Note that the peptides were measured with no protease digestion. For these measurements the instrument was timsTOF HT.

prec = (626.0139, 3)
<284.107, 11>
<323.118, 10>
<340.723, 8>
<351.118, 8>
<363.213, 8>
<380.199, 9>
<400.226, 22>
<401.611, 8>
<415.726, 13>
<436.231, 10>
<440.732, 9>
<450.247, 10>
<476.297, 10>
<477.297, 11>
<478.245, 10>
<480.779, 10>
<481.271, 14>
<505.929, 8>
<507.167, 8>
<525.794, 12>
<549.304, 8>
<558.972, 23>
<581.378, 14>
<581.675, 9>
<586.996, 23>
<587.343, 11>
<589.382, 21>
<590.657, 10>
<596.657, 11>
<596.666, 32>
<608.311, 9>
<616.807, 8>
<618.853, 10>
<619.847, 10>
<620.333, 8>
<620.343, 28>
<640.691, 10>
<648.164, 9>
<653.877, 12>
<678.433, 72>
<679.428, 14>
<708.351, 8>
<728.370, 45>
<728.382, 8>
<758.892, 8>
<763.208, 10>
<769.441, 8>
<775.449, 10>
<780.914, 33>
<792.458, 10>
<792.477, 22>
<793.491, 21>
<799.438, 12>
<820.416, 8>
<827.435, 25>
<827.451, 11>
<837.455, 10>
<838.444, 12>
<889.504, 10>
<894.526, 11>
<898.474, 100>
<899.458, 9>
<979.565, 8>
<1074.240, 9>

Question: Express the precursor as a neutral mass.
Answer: It comes to 1875.020 Da, via (m/z − 1.00728) × 3.

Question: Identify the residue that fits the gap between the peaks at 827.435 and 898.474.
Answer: A residue mass of 71.037, that of alanine (A), matches the observed gap of 71.039.

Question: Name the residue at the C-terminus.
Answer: A = alanine.

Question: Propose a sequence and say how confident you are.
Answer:
1. GIQRADSVAWNPHKLLA: almost certain, 99%

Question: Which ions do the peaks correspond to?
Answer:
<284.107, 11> [?]
<323.118, 10> [?]
<340.723, 8> [?]
<351.118, 8> [?]
<363.213, 8> [PHK internal]
<380.199, 9> [?]
<400.226, 22> [?]
<401.611, 8> [?]
<415.726, 13> [?]
<436.231, 10> [?]
<440.732, 9> [b(9)-18(2+)]
<450.247, 10> [?]
<476.297, 10> [PHKL internal]
<477.297, 11> [?]
<478.245, 10> [?]
<480.779, 10> [?]
<481.271, 14> [y(8)-17(2+)]
<505.929, 8> [?]
<507.167, 8> [?]
<525.794, 12> [?]
<549.304, 8> [?]
<558.972, 23> [?]
<581.378, 14> [y(5)]
<581.675, 9> [?]
<586.996, 23> [?]
<587.343, 11> [?]
<589.382, 21> [PHKLL internal]
<590.657, 10> [?]
<596.657, 11> [?]
<596.666, 32> [?]
<608.311, 9> [?]
<616.807, 8> [?]
<618.853, 10> [?]
<619.847, 10> [?]
<620.333, 8> [p-17(3+)]
<620.343, 28> [?]
<640.691, 10> [?]
<648.164, 9> [?]
<653.877, 12> [?]
<678.433, 72> [y(6)]
<679.428, 14> [?]
<708.351, 8> [b(13)-17(2+)]
<728.370, 45> [b(7)]
<728.382, 8> [?]
<758.892, 8> [?]
<763.208, 10> [?]
<769.441, 8> [?]
<775.449, 10> [y(7)-17]
<780.914, 33> [b(14)(2+)]
<792.458, 10> [?]
<792.477, 22> [y(7)]
<793.491, 21> [?]
<799.438, 12> [?]
<820.416, 8> [?]
<827.435, 25> [b(8)]
<827.451, 11> [?]
<837.455, 10> [b(15)(2+)]
<838.444, 12> [?]
<889.504, 10> [?]
<894.526, 11> [?]
<898.474, 100> [b(9)]
<899.458, 9> [?]
<979.565, 8> [?]
<1074.240, 9> [?]

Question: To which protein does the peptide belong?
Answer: Cysteine sulfinic acid decarboxylase (Csad, Q9DBE0), residues 292 to 308.